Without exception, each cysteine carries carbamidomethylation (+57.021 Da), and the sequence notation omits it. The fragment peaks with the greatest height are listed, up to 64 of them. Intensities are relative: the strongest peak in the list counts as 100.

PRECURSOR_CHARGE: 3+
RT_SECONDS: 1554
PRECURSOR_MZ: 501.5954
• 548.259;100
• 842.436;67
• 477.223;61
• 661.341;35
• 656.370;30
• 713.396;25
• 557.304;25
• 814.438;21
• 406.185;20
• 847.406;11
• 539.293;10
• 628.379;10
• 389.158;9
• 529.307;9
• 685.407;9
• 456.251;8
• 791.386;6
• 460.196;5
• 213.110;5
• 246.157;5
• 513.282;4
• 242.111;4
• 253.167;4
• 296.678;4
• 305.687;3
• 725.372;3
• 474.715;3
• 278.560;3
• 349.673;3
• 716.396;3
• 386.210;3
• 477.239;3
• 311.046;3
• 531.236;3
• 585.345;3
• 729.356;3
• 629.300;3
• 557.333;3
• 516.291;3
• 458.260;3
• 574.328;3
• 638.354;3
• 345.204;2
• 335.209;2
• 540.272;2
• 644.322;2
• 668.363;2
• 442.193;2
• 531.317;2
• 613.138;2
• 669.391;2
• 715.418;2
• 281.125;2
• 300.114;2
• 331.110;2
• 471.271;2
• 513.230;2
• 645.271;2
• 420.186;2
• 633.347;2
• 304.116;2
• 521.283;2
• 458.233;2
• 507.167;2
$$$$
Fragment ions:
y2 +AR	246.16
y3 +C	406.19
y4 +A	477.22
y5 +A	548.26
y6 +I	661.34
y8 +GE	847.41
b4	456.25
b5 +T	557.30
b6 +V	656.37
b7 +G	713.40
b8 +E	842.44
y3-NH3	389.16
y4-NH3	460.20
y5-NH3	531.24
y6-NH3	644.32
b2-NH3	253.17
b5-H2O	539.29
b5-NH3	540.27
b6-H2O	638.35
a5	529.31
a6	628.38
a8	814.44
Proposed sequence: LRGETVGEIAACAR
Certainty: 99%
Competing matches: -
Mods: only the fixed ones
Theoretical neutral mass: 1501.7671 Da
Mass error: -1.8 ppm
Explained intensity: 79%
Bond coverage: 9 of 13
Protein: Anthranilate phosphoribosyltransferase (trpD, B8GWP8)
Residues: 49-62
Precursor neutral mass: 1501.764 Da

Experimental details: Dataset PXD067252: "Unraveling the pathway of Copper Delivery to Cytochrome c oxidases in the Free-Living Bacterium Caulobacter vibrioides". Taxon: Caulobacter vibrioides NA1000. Conditions of this sample: strain: NA1000; material: whole cells. Digested with trypsin. Mass spectrometer: timsTOF Pro.